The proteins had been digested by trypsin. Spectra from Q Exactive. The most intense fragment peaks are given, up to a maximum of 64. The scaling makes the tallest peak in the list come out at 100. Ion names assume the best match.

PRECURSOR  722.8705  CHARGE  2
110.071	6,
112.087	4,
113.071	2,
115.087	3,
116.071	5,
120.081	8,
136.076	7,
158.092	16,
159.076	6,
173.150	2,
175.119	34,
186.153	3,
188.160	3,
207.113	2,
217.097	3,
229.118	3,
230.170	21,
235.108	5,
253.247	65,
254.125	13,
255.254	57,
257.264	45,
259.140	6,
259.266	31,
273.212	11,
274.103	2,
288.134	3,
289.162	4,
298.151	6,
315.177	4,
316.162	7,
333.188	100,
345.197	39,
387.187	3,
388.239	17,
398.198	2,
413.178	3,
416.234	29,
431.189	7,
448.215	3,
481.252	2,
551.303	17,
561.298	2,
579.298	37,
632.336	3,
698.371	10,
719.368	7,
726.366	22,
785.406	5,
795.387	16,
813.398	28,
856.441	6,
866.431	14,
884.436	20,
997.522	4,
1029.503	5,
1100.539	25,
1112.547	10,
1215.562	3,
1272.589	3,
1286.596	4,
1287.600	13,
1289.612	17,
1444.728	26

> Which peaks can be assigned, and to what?
* 175.12 = y1 +R
* 333.19 = y3 +GT
* 448.22 = y4 +D
* 561.30 = y5 +I
* 632.34 = y6 +A
* 719.37 = y7 +S
* 866.43 = y8 +F
* 1029.50 = y9 +Y
* 1100.54 = y10 +A
* 345.20 = b1 +[TMT6plex]-D
* 416.23 = b2 +A
* 579.30 = b3 +Y
* 726.37 = b4 +F
* 813.40 = b5 +S
* 884.44 = b6 +A
* 997.52 = b7 +I
* 1112.55 = b8 +D
* 158.09 = y1-NH3
* 259.14 = y2-NH3
* 315.18 = y3-H2O
* 316.16 = y3-NH3
* 431.19 = y4-NH3
* 795.39 = b5-H2O
* 388.24 = a2
* 551.30 = a3
* 698.37 = a4
* 785.41 = a5
* 856.44 = a6
* 1444.73 = p
* 159.08 = int(SA)
* 207.11 = int(AY-CO)
* 229.12 = int(ID)
* 235.11 = int(AY)
* 274.10 = int(DGT)
* 387.19 = int(SAID)
* 112.09 = immonium R-NH3
* 120.08 = immonium F
* 136.08 = immonium Y
* 230.17 = tag ion

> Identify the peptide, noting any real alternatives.
[TMT6plex]-DAYFSAIDGTR [0.99]

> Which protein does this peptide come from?
Outer envelope pore protein 16-2, chloroplastic (KIW84_014402, A0A9D5GZ63, Pisum sativum), residues 79 to 89; the same sequence is also encoded elsewhere (other genes: 1).

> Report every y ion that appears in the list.
y1, y3, y4, y5, y6, y7, y8, y9 and y10.

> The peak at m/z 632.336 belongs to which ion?
m/z 632.336 corresponds to y6, i.e. the last 6 residues (AIDGTR), charge 1+.

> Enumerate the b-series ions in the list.
b1, b2, b3, b4, b5, b6, b7 and b8.